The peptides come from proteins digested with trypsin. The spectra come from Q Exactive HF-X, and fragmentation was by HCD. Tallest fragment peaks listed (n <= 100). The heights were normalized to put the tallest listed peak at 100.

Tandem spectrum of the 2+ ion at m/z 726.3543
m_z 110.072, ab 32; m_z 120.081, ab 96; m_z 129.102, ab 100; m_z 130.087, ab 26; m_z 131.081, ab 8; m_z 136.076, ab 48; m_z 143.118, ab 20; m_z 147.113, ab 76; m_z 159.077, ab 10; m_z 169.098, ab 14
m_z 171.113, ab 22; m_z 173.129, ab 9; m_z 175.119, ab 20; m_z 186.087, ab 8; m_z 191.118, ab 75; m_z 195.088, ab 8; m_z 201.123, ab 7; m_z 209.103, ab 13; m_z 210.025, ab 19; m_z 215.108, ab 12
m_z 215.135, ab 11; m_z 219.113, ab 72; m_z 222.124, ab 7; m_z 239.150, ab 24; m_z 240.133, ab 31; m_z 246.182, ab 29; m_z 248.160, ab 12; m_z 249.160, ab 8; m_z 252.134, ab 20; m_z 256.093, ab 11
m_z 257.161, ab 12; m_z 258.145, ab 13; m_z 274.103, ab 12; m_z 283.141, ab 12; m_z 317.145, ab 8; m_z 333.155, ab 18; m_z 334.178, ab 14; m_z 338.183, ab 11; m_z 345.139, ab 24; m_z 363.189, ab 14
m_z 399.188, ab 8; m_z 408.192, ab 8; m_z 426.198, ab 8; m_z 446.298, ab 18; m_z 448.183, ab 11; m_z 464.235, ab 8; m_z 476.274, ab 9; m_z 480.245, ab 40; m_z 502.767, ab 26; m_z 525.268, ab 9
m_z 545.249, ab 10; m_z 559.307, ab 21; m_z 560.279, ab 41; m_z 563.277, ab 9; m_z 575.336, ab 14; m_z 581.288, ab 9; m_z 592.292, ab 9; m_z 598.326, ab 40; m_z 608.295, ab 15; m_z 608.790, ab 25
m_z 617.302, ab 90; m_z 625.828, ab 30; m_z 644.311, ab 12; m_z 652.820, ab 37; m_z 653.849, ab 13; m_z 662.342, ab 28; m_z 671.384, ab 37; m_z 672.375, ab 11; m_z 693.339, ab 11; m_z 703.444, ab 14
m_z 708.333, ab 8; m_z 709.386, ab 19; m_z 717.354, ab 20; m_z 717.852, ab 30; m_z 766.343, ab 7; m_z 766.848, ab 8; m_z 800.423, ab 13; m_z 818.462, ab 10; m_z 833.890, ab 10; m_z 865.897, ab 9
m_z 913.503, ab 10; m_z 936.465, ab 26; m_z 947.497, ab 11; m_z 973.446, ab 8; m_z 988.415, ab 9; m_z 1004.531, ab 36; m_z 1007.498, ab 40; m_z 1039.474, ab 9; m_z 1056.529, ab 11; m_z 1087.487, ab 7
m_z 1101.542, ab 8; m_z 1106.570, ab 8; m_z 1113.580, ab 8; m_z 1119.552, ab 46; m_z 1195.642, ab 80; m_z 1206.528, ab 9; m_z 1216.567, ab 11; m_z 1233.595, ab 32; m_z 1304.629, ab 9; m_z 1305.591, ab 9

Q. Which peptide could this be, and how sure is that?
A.
1. FANN(deam)GEDKESLVK 99%

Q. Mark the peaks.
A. y1 147.113, y2 246.182, y4 446.298, y5 575.336, y7 818.462, y8 947.497, y9 1004.531, y9++ 502.767, y10 1119.552, y10++ 560.279, y11 1233.595, y11++ 617.302, y12 1304.629, y12++ 652.820, b2 219.113, b3 333.155, b4 448.183, b11 1206.528, b12 1305.591, y1-H2O 129.102, y1-NH3 130.087, y10-H2O 1101.542, y11-NH3 1216.567, y11-H2O++ 608.295, y11-NH3++ 608.790, y12-NH3++ 644.311, a2 191.118, precursor-H2O++ 717.354, int SL-CO 173.129, int AN 186.087, int SL 201.123, int KE-H2O 240.133, int KE 258.145, imm(F) 120.081, precursor-H2O++ M+1 717.852

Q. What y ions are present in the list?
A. y1, y2, y4, y5, y7, y8, y9, y10, y11 and y12.